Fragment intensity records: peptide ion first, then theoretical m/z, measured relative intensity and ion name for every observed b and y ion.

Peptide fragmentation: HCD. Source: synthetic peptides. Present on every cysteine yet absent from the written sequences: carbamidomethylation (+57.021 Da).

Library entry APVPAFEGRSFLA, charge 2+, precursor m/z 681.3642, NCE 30
```text
169.097, 750 b2
203.139, 40 y2
268.166, 230 b3
365.218, 20 b4
436.255, 10 b5
547.785, 530 y10 2+
593.341, 10 y5
597.319, 30 y11 2+
650.362, 100 y6
779.405, 90 y7
926.473, 210 y8
997.510, 130 y9
1094.563, 1000 y10
1193.631, 80 y11
```

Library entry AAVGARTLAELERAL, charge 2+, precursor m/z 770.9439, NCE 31
```text
132.102, 51 y1
143.081, 102 b2
203.139, 102 y2
242.150, 85 b3
299.171, 68 b4
359.240, 424 y3
370.208, 68 b5
470.764, 34 b10 2+
488.283, 68 y4
526.310, 119 b6
527.306, 68 b11 2+
586.343, 34 y10 2+
601.367, 441 y5
621.862, 51 y11 2+
627.357, 68 b7
650.373, 51 y12 2+
669.878, 1000 b13 2+
699.907, 51 y13 2+
705.397, 305 b14 2+
730.409, 169 y6
735.425, 34 y14 2+
740.441, 102 b8
801.446, 203 y7
811.478, 102 b9
914.531, 102 y8
940.521, 441 b10
1015.578, 237 y9
1053.605, 136 b11
1182.648, 203 b12
```

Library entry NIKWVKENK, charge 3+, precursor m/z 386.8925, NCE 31
```text
131.081, 70 y2 2+
147.113, 400 y1
228.134, 100 b2
259.650, 50 y4 2+
261.156, 290 y2
390.198, 230 y3
402.224, 190 y6 2+
449.761, 50 b7 2+
466.272, 1000 y7 2+
518.293, 450 y4
522.814, 250 y8 2+
542.309, 100 b4
617.362, 270 y5
803.441, 530 y6
```

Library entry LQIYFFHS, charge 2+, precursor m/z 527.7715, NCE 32
```text
106.050, 150 y1
242.150, 1000 b2
243.109, 850 y2
350.658, 60 y5 2+
355.234, 50 b3
390.177, 370 y3
537.246, 330 y4
700.309, 440 y5
813.393, 540 y6
```

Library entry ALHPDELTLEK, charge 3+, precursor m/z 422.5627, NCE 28
```text
147.113, 220 y1
185.128, 30 b2
195.123, 30 y3 2+
245.647, 100 y4 2+
267.637, 40 b5 2+
276.155, 340 y2
302.189, 20 y5 2+
322.187, 460 b3
332.158, 60 b6 2+
388.701, 10 b7 2+
389.239, 400 y3
439.224, 30 b8 2+
472.750, 70 y8 2+
490.287, 980 y4
534.267, 190 b5
541.280, 80 y9 2+
597.822, 30 y10 2+
603.371, 140 y5
663.310, 1000 b6
732.414, 30 y6
776.394, 190 b7
847.441, 30 y7
877.441, 20 b8
944.494, 150 y8
```

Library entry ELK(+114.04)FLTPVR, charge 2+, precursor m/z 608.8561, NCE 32
```text
175.119, 110 y1
371.240, 590 y3
472.288, 560 y4
485.272, 250 b3
487.793, 270 y7 2+
544.335, 40 y8 2+
585.372, 600 y5
632.340, 60 b4
732.440, 1000 y6
745.424, 120 b5
846.472, 20 b6
974.578, 220 y7
```

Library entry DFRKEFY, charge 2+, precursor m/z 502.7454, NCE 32
```text
182.081, 1000 y1
263.103, 60 b2
329.150, 340 y2
338.674, 230 b5 2+
412.208, 510 b6 2+
419.204, 160 b3
445.232, 740 y6 2+
547.299, 280 b4
586.287, 40 y4
676.341, 740 b5
742.388, 130 y5
823.410, 320 b6
```

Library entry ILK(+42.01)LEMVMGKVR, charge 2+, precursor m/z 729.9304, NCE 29
```text
175.119, 160 y1
227.175, 150 b2
274.187, 40 y2
397.281, 880 b3
402.282, 20 y3
459.304, 180 y4
510.365, 70 b4
590.344, 300 y5
616.846, 630 y10 2+
639.408, 40 b5
673.388, 370 y11 2+
689.413, 210 y6
820.453, 400 y7
869.516, 30 b7
949.496, 810 y8
1062.580, 1000 y9
1232.685, 380 y10
```

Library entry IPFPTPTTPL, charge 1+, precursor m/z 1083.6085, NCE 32
```text
211.144, 250 b2
229.155, 500 y2
330.202, 230 y3
358.213, 220 b3
431.250, 10 y4
455.265, 150 b4
528.303, 1000 y5
556.313, 540 b5
629.350, 60 y6
653.366, 20 b6
726.403, 650 y7
754.413, 140 b7
855.461, 290 b8
873.472, 270 y8
952.514, 50 b9
970.524, 420 y9
```

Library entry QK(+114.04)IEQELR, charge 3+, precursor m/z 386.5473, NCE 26
```text
175.119, 630 y1
288.203, 890 y2
307.169, 50 b4 2+
371.204, 140 b2
417.246, 1000 y3
484.288, 110 b3
545.304, 630 y4
613.330, 70 b4
674.347, 310 y5
787.431, 150 y6
```